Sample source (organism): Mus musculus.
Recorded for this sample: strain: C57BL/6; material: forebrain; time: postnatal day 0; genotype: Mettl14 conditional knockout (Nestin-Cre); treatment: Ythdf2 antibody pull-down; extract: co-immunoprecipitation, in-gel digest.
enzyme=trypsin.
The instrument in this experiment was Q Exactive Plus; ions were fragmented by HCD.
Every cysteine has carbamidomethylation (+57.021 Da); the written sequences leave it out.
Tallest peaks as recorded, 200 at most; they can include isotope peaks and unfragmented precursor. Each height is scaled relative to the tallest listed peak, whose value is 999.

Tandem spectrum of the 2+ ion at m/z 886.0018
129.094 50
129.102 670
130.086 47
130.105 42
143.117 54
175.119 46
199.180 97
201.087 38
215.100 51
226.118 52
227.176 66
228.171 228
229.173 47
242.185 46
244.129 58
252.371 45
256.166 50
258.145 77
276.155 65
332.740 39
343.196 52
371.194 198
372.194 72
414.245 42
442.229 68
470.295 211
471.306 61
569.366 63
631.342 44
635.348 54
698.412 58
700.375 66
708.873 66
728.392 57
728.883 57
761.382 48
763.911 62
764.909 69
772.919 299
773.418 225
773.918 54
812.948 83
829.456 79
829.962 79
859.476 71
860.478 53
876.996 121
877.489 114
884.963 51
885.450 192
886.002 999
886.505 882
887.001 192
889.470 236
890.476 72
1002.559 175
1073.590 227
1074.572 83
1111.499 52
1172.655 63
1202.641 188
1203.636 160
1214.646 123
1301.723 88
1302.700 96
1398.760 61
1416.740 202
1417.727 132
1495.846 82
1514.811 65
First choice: LLKDVEALSQRLEEK
How sure: 0.99
Other contenders: none close
Elemental formula: C77H135N21O26
Bonds covered: 10 of 14
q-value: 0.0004
Protein: Myosin-10 (Myh10, Q61879)
Residues whose order the peaks leave open: S9-E13
What each peak is:
m/z 276.155: y2 +EK
m/z 889.470: y7
m/z 1002.559: y8 +L
m/z 1073.590: y9 +A
m/z 1202.641: y10 +E
m/z 1301.723: y11 +V
m/z 1416.740: y12 +D
m/z 708.873: y12++
m/z 772.919: y13++ +K
m/z 829.456: y14++ +L
m/z 227.176: b2 +LL
m/z 470.295: b4 +KD
m/z 569.366: b5 +V
m/z 698.412: b6 +E
m/z 1495.846: b13
m/z 812.948: b14++ +E
m/z 129.102: y1-H2O
m/z 130.086: y1-NH3
m/z 258.145: y2-H2O
m/z 763.911: y13-H2O++
m/z 199.180: a2
m/z 876.996: precursor-H2O++
m/z 886.002: precursor++
m/z 201.087: int(EA)
m/z 242.185: int(LK)
m/z 244.129: int(KD)
m/z 343.196: int(KDV)
m/z 130.105: y1-H2O isotope
m/z 773.418: y13++ isotope
m/z 773.918: y13++ 2nd isotope
m/z 829.962: y14++ isotope
m/z 886.505: precursor++ isotope
m/z 887.001: precursor++ 2nd isotope
m/z 890.476: y7 isotope
m/z 1203.636: y10 isotope